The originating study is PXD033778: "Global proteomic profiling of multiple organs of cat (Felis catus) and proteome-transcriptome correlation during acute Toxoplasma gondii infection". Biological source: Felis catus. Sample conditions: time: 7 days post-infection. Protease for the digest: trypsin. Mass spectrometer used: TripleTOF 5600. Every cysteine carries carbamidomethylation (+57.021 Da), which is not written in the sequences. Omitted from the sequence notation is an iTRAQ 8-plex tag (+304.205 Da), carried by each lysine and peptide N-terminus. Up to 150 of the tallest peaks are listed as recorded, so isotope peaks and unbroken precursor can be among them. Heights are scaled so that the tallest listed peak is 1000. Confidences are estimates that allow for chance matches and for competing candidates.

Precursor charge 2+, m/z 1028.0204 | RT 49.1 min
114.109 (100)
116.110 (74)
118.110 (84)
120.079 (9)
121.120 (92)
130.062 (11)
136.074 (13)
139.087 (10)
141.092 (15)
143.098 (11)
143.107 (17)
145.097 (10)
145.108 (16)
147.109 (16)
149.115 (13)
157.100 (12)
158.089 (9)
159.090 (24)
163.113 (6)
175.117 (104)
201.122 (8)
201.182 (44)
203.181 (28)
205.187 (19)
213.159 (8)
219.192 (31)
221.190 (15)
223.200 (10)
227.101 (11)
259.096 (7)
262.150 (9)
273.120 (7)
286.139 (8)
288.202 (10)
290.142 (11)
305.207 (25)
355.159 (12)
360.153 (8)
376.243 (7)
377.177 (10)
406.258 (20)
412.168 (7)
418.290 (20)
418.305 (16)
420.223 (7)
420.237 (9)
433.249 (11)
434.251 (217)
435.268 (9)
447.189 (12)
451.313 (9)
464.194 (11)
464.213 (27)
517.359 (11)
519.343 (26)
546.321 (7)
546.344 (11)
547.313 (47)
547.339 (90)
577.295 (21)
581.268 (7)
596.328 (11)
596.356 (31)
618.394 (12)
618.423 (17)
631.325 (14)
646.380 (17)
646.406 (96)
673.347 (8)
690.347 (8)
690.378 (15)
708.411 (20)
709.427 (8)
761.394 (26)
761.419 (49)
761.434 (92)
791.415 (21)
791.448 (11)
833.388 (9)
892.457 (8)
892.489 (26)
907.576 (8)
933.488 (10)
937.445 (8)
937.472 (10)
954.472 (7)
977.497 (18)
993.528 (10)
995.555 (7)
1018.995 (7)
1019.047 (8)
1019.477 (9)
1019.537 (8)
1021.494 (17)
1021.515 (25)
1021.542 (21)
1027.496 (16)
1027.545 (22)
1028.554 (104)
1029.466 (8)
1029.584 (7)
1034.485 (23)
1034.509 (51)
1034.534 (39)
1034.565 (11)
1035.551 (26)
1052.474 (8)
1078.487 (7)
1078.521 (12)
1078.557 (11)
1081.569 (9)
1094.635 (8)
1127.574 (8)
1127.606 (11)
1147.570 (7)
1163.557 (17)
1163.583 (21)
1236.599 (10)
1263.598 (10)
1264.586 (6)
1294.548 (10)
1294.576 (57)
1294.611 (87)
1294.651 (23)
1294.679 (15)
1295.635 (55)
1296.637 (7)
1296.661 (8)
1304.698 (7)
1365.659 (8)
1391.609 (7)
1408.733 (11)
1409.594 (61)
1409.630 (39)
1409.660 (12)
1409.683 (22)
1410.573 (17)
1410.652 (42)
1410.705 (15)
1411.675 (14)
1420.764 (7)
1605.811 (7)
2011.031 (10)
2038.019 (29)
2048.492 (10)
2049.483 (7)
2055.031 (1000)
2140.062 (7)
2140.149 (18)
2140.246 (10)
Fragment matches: y1 (175.12), y2 (290.14), y3 (377.18), y4 (464.21), y5 (577.30), y6 (690.38), y7 (791.42), y8 (977.50), y9 (1034.53), y10 (1163.56), y11 (1294.61), y12 (1409.63), b1 (434.25), b2 (547.34), b3 (646.41), b4 (761.43), b5 (892.49), b6 (1021.52), b7 (1078.52), b9 (1365.66), y1-NH3 (158.09), y2-NH3 (273.12), y3-NH3 (360.15), y4-NH3 (447.19), y6-NH3 (673.35), y12-H2O (1391.61), a1 (406.26), a2 (519.34), a3 (618.42), precursor-H2O++ (1019.00), precursor (2055.03), immonium W (159.09), reporter ion (114.11), reporter ion (116.11), reporter ion (118.11), reporter ion (121.12)
Best match: ELVDMEGWTLLSSDR - very high
Elemental formula: C82[13C]7H143N22[15N]O30S; Calculated monoisotopic mass: 2054.0297 Da; Precursor error: -1.7 ppm; Intensity explained: 58%; Bonds covered: 14 of 14; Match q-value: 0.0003; Protein match: Laminin subunit alpha 5 (LAMA5, A0ABI7WF80); Organism: Felis catus